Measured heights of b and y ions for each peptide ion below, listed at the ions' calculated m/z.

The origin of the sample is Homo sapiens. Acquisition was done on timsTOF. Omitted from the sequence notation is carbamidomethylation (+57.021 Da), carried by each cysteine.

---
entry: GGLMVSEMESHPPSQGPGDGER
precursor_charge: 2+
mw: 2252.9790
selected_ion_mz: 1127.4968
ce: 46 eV
x: [687.3057, 934.4009, 999.4490, 1096.5018, 1158.4918]
relInt: [27, 20, 86, 100, 42]
ion: ["y7", "b9", "y10", "y11", "b11"]

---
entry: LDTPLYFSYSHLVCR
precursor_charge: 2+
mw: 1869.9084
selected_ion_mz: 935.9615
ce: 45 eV
x: [330.1660, 335.1496, 427.2187, 434.2180, 540.3028, 547.3021, 684.3610, 703.3661, 771.3930, 850.4345, 934.4564, 937.4666, 1021.4884, 1168.5568, 1331.6201, 1444.7042, 1541.7570, 1642.8046]
relInt: [35, 41, 14, 44, 31, 19, 39, 62, 20, 35, 39, 50, 100, 35, 42, 17, 26, 22]
ion: ["b3", "y2", "b4", "y3", "b5", "y4", "y5", "b6", "y6", "b7", "y7", "b8", "y8", "y9", "y10", "y11", "y12", "y13"]

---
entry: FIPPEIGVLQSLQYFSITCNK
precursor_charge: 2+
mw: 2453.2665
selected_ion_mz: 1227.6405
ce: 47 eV
x: [261.1557, 261.1598, 358.2125, 421.1864, 522.2341, 584.3079, 697.3920, 722.3502, 853.4818, 869.4186, 966.5659, 1094.6245, 1294.7406, 1360.6566]
relInt: [47, 80, 53, 64, 80, 59, 39, 36, 81, 40, 100, 54, 31, 67]
ion: ["y2", "b2", "b3", "y3", "y4", "b5", "b6", "y6", "b8", "y7", "b9", "b10", "b12", "y11"]

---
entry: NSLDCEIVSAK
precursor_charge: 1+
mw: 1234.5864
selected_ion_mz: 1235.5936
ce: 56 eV
x: [404.2504, 646.3770, 719.2665, 806.4077, 832.3505, 931.4189, 1089.4882]
relInt: [76, 100, 39, 47, 56, 68, 26]
ion: ["y4", "y6", "b6", "y7", "b7", "b8", "b10"]

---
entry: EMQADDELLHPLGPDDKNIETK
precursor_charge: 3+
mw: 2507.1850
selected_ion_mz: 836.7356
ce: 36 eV
x: [248.1605, 389.1489, 460.1860, 558.7802, 615.3223, 663.8486, 690.2399, 732.3781, 788.9201, 819.2825, 831.3774, 845.4622, 909.9835, 932.3666, 952.9384, 967.4969, 1009.9598, 1025.0104, 1045.4507, 1059.5317, 1060.5289, 1116.5531, 1124.5582, 1181.5470, 1182.5095, 1190.0785, 1229.6372, 1326.6899]
relInt: [47, 52, 34, 36, 71, 100, 70, 36, 46, 41, 62, 66, 54, 21, 36, 57, 71, 57, 40, 21, 99, 61, 94, 40, 32, 22, 41, 39]
ion: ["y2", "b3", "b4", "y10^2+", "y11^2+", "y12^2+", "b6", "y13^2+", "y14^2+", "b7", "b15^2+", "y15^2+", "y16^2+", "b8", "b17^2+", "y17^2+", "b18^2+", "y18^2+", "b9", "y9", "y19^2+", "y10", "y20^2+", "b21^2+", "b10", "y21^2+", "y11", "y12"]

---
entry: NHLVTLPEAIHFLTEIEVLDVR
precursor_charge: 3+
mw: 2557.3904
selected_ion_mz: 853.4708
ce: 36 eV
x: [274.1874, 601.3668, 678.3933, 686.8723, 743.4142, 843.4935, 941.0095, 972.5360, 1048.0753, 1088.6099, 1097.6095, 1186.6677]
relInt: [62, 83, 26, 39, 80, 30, 27, 60, 42, 100, 92, 42]
ion: ["y2", "y5", "b6", "b12^2+", "b13^2+", "y7", "y16^2+", "y8", "y18^2+", "b10", "y19^2+", "y10"]

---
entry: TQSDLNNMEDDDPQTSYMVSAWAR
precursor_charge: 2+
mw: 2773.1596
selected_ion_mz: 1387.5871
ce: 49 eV
x: [246.1561, 432.2354, 590.3045, 820.4134, 1378.5063, 1396.6678]
relInt: [72, 91, 77, 100, 61, 90]
ion: ["y2", "y3", "y5", "y7", "b12", "y12"]

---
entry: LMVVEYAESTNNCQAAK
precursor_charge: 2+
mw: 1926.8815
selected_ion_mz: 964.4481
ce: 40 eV
x: [245.1318, 344.2002, 417.2456, 443.2686, 572.3112, 577.2762, 691.3192, 735.3746, 805.3621, 806.4117, 906.4098, 935.4543, 993.4418, 1022.4863, 1122.4844, 1123.5339, 1193.5215, 1351.6199, 1356.5848, 1485.6274, 1584.6959, 1639.7091]
relInt: [67, 51, 62, 87, 51, 30, 35, 68, 50, 54, 52, 71, 76, 30, 100, 67, 56, 56, 22, 59, 42, 90]
ion: ["b2", "b3", "y4", "b4", "b5", "y5", "y6", "b6", "y7", "b7", "y8", "b8", "y9", "b9", "y10", "b10", "y11", "b12", "y12", "y13", "y14", "b14"]

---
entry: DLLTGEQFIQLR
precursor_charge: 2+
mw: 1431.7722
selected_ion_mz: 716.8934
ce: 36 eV
x: [229.1183, 288.2030, 342.2024, 416.2616, 443.2500, 500.2715, 529.3456, 629.3141, 676.4141, 757.3727, 804.4727, 904.4411, 933.5153, 990.5367, 1017.5251, 1091.5844, 1145.5837, 1204.6685, 1317.7526]
relInt: [39, 29, 85, 34, 27, 26, 30, 29, 56, 13, 49, 24, 19, 100, 14, 80, 8, 18, 17]
ion: ["b2", "y2", "b3", "y3", "b4", "b5", "y4", "b6", "y5", "b7", "y6", "b8", "y7", "y8", "b9", "y9", "b10", "y10", "y11"]

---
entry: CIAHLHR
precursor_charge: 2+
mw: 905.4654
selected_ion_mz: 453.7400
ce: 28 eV
x: [312.1779, 345.1591, 425.2619, 482.2180, 562.3209, 595.3021, 633.3580, 732.3610]
relInt: [98, 100, 48, 63, 59, 59, 81, 46]
ion: ["y2", "b3", "y3", "b4", "y4", "b5", "y5", "b6"]

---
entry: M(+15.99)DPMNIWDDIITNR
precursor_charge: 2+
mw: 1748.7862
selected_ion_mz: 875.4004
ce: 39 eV
x: [263.0696, 289.1619, 360.1224, 390.2096, 491.1629, 503.2936, 605.2058, 616.3777, 718.2899, 731.4046, 846.4316, 904.3692, 1019.3961, 1032.5109, 1134.4231, 1145.5950, 1247.5071, 1259.6378, 1360.5912, 1390.6783, 1487.7311]
relInt: [14, 17, 9, 44, 14, 22, 17, 15, 100, 10, 17, 21, 5, 27, 10, 16, 18, 9, 12, 15, 6]
ion: ["b2", "y2", "b3", "y3", "b4", "y4", "b5", "y5", "b6", "y6", "y7", "b7", "b8", "y8", "b9", "y9", "b10", "y10", "b11", "y11", "y12"]